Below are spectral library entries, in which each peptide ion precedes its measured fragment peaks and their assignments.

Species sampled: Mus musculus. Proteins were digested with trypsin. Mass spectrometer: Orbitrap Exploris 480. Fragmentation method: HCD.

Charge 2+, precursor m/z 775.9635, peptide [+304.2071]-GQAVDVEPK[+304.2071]
1489.538 Th / 7
1396.793 Th / 11
1392.791 Th / 10
1390.778 Th / 22
1389.779 Th / 16
1372.763 Th / 7
1100.835 Th / 6
1003.546 Th / 45 <b7>
891.521 Th / 14 <y5>
884.912 Th / 7
874.502 Th / 32 <b6>
766.962 Th / 7 <precursor-H2O++>
734.857 Th / 12
680.385 Th / 9
677.419 Th / 15 <y3>
672.576 Th / 7
660.407 Th / 15 <b4>
659.409 Th / 11 <y3-H2O>
637.804 Th / 9
611.192 Th / 6
580.229 Th / 7
568.872 Th / 6
561.337 Th / 23 <b3>
548.377 Th / 100 <y2>
544.085 Th / 6
524.817 Th / 6
490.298 Th / 15 <b2>
462.881 Th / 6
451.324 Th / 26 <y1>
438.487 Th / 7
426.558 Th / 7
388.291 Th / 9
347.993 Th / 6
317.195 Th / 8
312.743 Th / 6
305.217 Th / 25 <whole tag>
255.774 Th / 5
248.195 Th / 7
246.157 Th / 10
233.182 Th / 11
230.172 Th / 26
226.613 Th / 7
198.617 Th / 6
182.619 Th / 6
179.171 Th / 8
175.120 Th / 15
150.025 Th / 6
144.080 Th / 7
143.182 Th / 5
136.077 Th / 6
123.226 Th / 6
Est. probability: 99%

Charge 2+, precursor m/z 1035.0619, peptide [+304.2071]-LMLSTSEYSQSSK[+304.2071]
1914.000 Th / 30
1912.993 Th / 23
1911.991 Th / 17
1908.988 Th / 7
1896.991 Th / 7
1878.986 Th / 7
1651.827 Th / 6 <y12>
1531.772 Th / 7 <b11>
1520.784 Th / 12 <y11>
1444.743 Th / 7 <b10>
1407.699 Th / 24 <y10>
1316.677 Th / 9 <b9>
1229.648 Th / 15 <b8>
1132.585 Th / 7 <y7>
1066.584 Th / 27 <b7>
1048.570 Th / 9 <b7-H2O>
1018.494 Th / 9
1017.573 Th / 13
1017.505 Th / 14
1003.543 Th / 18 <y6>
993.493 Th / 8
950.500 Th / 18
937.541 Th / 8 <b6>
850.509 Th / 14 <b5>
840.480 Th / 21 <y5>
753.445 Th / 16 <y4>
749.460 Th / 21 <b4>
748.318 Th / 36
730.306 Th / 7
674.348 Th / 7
662.425 Th / 29 <b3>
625.386 Th / 20 <y3>
619.274 Th / 18
550.215 Th / 7
549.341 Th / 51 <b2>
545.307 Th / 91
538.355 Th / 19 <y2>
528.280 Th / 16
511.253 Th / 7
510.270 Th / 14
508.242 Th / 12
491.216 Th / 79
451.322 Th / 23 <y1>
421.174 Th / 10
418.300 Th / 52 <b1>
417.247 Th / 8
390.305 Th / 31 <a1>
387.153 Th / 22
382.211 Th / 10
371.195 Th / 9
369.142 Th / 16
362.173 Th / 83
352.117 Th / 8
305.216 Th / 32 <whole tag>
293.114 Th / 35
288.204 Th / 74
271.178 Th / 28
258.110 Th / 43
240.099 Th / 26
230.172 Th / 35
226.611 Th / 8
175.120 Th / 96
158.093 Th / 20
136.076 Th / 100 <imm(Y)>
Est. probability: 99%

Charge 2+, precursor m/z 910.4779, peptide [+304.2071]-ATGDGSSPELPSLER
1740.687 Th / 9
1664.827 Th / 57
1663.831 Th / 41
1662.826 Th / 26
1659.817 Th / 58
1658.814 Th / 44
1657.810 Th / 16
1642.789 Th / 11
1641.797 Th / 9
1587.774 Th / 10
1573.910 Th / 9
1515.751 Th / 11
1444.703 Th / 20 <y14>
1343.650 Th / 12 <y13>
1219.625 Th / 19 <b10>
1171.604 Th / 100 <y11>
1106.538 Th / 19 <b9>
940.518 Th / 27 <y8>
901.475 Th / 10 <precursor-H2O++>
880.439 Th / 15 <b7>
858.341 Th / 9
818.331 Th / 9
816.424 Th / 8
714.421 Th / 45 <y6>
668.387 Th / 9
649.354 Th / 22 <b4>
649.076 Th / 10
625.798 Th / 8
618.804 Th / 10
601.335 Th / 31 <y5>
584.308 Th / 17 <y5-NH3>
528.815 Th / 11
477.302 Th / 12 <b2>
448.265 Th / 9
376.255 Th / 36 <b1>
367.030 Th / 8
354.544 Th / 8
348.259 Th / 16 <a1>
320.807 Th / 9
305.217 Th / 18 <whole tag>
269.438 Th / 9
230.172 Th / 16
226.611 Th / 15
225.218 Th / 9
200.751 Th / 9
185.573 Th / 9
183.586 Th / 9
182.022 Th / 8
175.120 Th / 57 <y1>
158.094 Th / 11 <y1-NH3>
139.564 Th / 9
124.745 Th / 8
Est. probability: 99%

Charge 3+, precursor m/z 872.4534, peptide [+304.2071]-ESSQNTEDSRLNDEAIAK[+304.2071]
2304.095 Th / 10
2303.677 Th / 6
2302.095 Th / 8
2294.082 Th / 13
1780.834 Th / 10 <b13>
1627.713 Th / 8
1623.697 Th / 7
1621.698 Th / 10
1619.700 Th / 8
1525.767 Th / 10
1420.821 Th / 6 <y10>
1265.695 Th / 14
1264.688 Th / 7
1260.675 Th / 21
1259.681 Th / 13
1228.614 Th / 100
1228.112 Th / 58
1227.614 Th / 31
1221.609 Th / 12
1219.604 Th / 20
1218.599 Th / 7
1195.545 Th / 32 <b8>
1193.096 Th / 8
1156.581 Th / 7
1083.529 Th / 14
1080.519 Th / 12 <b7>
1048.507 Th / 7
991.460 Th / 17
990.965 Th / 6 <b15++>
977.465 Th / 7
955.445 Th / 12 <b14++>
891.424 Th / 39
890.920 Th / 14 <b13++>
882.916 Th / 7
867.118 Th / 16 <precursor-NH3+++ isotope>
866.789 Th / 8 <precursor-NH3+++>
854.997 Th / 6
850.428 Th / 7 <b5>
840.949 Th / 23
840.465 Th / 8
835.526 Th / 24 <y5>
768.925 Th / 8
766.879 Th / 7
743.143 Th / 6
736.382 Th / 13 <b4>
720.345 Th / 9 <b10++ isotope>
719.842 Th / 8 <b10++>
711.412 Th / 50 <y10++ isotope>
710.910 Th / 44 <y10++>
709.328 Th / 7
706.482 Th / 15 <y4>
635.444 Th / 14 <y3>
608.327 Th / 7 <b3>
586.297 Th / 17
522.360 Th / 34 <y2>
521.291 Th / 12 <b2>
451.322 Th / 48 <y1>
434.258 Th / 31 <b1>
388.289 Th / 11
305.215 Th / 17 <whole tag>
233.181 Th / 22
230.171 Th / 17
175.120 Th / 17
173.151 Th / 8
Est. probability: 99%

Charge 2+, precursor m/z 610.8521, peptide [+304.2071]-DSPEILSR
1094.568 Th / 4
1092.561 Th / 4
1088.544 Th / 4
1066.571 Th / 67
1065.570 Th / 60
1064.566 Th / 48
1063.562 Th / 29
1059.556 Th / 30
1058.555 Th / 9
1048.552 Th / 13
1047.548 Th / 10
1045.544 Th / 5
1042.534 Th / 13
1041.538 Th / 4
1017.558 Th / 15
1016.560 Th / 13
1015.562 Th / 5
1005.540 Th / 3
999.532 Th / 3
991.526 Th / 10
959.543 Th / 6 <b6>
916.481 Th / 4
846.460 Th / 16 <b5>
818.464 Th / 7 <a5>
801.452 Th / 100 <y7>
784.431 Th / 6 <y7-NH3>
783.440 Th / 5 <y7-H2O>
771.442 Th / 5
762.404 Th / 4
758.460 Th / 5
733.374 Th / 42 <b4>
714.419 Th / 14 <y6>
705.379 Th / 3 <a4>
602.342 Th / 6 <precursor-NH3++>
601.843 Th / 4 <precursor-H2O++>
589.352 Th / 17
580.368 Th / 3
550.828 Th / 7
540.307 Th / 4 <int(PEILS)>
507.278 Th / 12 <b2>
488.323 Th / 23 <y4>
459.307 Th / 4
454.881 Th / 12
452.886 Th / 8
451.323 Th / 5
442.281 Th / 3
427.222 Th / 8 <int(SPEI)>
420.244 Th / 16 <b1>
416.301 Th / 5
375.238 Th / 5 <y3>
372.912 Th / 4
358.211 Th / 4 <y3-NH3>
340.189 Th / 8 <int(PEI)>
314.137 Th / 7 <int(SPE)>
305.217 Th / 3 <whole tag>
262.153 Th / 6 <y2>
245.126 Th / 11 <y2-NH3>
230.172 Th / 7
227.104 Th / 8
199.109 Th / 3
185.093 Th / 4
175.120 Th / 43 <y1>
158.094 Th / 8 <y1-NH3>
136.077 Th / 4
Est. probability: 99%